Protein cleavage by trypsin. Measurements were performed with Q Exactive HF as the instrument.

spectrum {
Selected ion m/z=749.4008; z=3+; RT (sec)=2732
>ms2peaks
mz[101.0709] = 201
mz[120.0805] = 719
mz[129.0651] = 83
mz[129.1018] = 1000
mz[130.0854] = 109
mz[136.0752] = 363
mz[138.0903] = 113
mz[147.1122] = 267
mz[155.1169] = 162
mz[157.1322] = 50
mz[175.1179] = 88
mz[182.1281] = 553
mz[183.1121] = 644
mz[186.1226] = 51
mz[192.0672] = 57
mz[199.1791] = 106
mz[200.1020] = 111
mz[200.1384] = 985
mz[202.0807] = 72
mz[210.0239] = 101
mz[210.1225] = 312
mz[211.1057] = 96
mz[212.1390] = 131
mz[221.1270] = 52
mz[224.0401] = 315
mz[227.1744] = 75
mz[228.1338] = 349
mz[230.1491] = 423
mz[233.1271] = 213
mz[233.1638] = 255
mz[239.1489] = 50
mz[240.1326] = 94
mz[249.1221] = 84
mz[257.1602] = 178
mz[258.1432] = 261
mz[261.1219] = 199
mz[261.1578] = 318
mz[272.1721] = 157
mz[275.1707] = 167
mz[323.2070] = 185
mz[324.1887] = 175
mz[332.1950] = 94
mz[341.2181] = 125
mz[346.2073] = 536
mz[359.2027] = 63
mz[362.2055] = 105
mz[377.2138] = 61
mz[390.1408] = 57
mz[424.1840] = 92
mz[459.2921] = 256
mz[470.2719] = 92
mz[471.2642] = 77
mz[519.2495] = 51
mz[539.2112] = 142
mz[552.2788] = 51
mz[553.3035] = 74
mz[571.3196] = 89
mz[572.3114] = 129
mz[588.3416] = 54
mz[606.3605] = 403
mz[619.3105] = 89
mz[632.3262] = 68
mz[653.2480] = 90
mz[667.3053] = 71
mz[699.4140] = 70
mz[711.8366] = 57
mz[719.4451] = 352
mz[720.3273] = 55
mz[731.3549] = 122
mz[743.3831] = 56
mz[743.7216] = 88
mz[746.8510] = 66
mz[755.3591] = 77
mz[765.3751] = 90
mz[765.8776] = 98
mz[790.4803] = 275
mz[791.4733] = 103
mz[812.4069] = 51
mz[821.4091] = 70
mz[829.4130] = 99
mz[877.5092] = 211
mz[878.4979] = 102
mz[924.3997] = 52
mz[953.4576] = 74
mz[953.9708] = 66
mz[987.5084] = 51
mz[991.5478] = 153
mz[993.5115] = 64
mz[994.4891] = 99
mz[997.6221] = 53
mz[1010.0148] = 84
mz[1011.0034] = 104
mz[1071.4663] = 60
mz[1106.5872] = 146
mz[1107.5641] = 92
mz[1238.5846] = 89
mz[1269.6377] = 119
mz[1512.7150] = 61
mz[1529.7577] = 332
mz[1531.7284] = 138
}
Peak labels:
129.10: y1-H2O
200.14: a2
120.08: immonium F
346.21: y3
230.15: y4²⁺
606.36: y5
136.08: immonium Y
719.45: y6
228.13: b2
1529.76: y13
261.16: internal LF
210.12: b2-H2O
790.48: y7
147.11: y1
258.14: y2-NH3
459.29: y4
233.16: internal LF-CO
233.13: internal PY-CO
877.51: y8
101.07: a1
261.12: internal PY
323.21: b3-H2O
257.16: y2-H2O
324.19: b3-NH3
275.17: y2
991.55: y9
1106.59: y10
539.21: internal PYYD
572.31: b5-NH3
341.22: b3
1269.64: y11
138.09: y2²⁺
200.10: internal AQ
130.09: y1-NH3
362.21: internal LFT
765.88: y13²⁺ iso1
211.11: b2-NH3
332.20: internal ALF
470.27: b4-H2O
424.18: internal PYY
765.38: y13²⁺
571.32: b5-H2O
619.31: b10-H2O²⁺
743.72: p-NH3³⁺
1010.01: y17²⁺
249.12: internal FT
755.36: b13-H2O²⁺
471.26: b4-NH3
202.08: internal NS
699.41: b6-H2O
1512.72: y13-NH3
743.38: p-H2O³⁺
221.13: internal FT-CO
812.41: b14-NH3²⁺
552.28: internal KPYY
Interpretation: QVLFTKPYYDNSALFIAQK
Probability: 99%
Calculated monoisotopic mass: 2245.1783 Da; Mass error: +1.0 ppm; Bonds covered: 14 of 18; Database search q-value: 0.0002